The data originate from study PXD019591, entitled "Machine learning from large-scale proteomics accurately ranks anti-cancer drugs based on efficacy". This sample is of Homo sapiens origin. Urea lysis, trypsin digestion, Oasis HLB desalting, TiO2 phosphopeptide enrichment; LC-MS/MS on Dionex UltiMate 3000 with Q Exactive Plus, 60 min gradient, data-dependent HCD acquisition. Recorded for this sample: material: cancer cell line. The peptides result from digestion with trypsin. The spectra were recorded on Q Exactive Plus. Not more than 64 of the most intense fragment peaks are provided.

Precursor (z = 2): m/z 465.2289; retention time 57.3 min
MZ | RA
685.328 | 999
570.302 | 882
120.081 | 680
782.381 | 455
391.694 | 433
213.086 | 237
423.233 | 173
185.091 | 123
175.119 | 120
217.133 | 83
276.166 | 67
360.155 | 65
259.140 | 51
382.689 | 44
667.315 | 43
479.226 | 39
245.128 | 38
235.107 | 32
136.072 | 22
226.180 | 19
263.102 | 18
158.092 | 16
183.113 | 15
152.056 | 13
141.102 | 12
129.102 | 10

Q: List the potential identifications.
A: FPDFFTR [high, 99%]

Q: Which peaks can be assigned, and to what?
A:
120.081: F immonium
158.092: y(1)-17
175.119: y(1)
185.091: int PD-28
213.086: int PD
217.133: a(2)
235.107: int DF-28
245.128: b(2)
259.140: y(2)-17
263.102: int DF
276.166: y(2)
360.155: b(3)
382.689: y(6)-18^2
391.694: y(6)^2
423.233: y(3)
570.302: y(4)
667.315: y(5)-18
685.328: y(5)
782.381: y(6)

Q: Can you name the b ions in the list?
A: b2 and b3.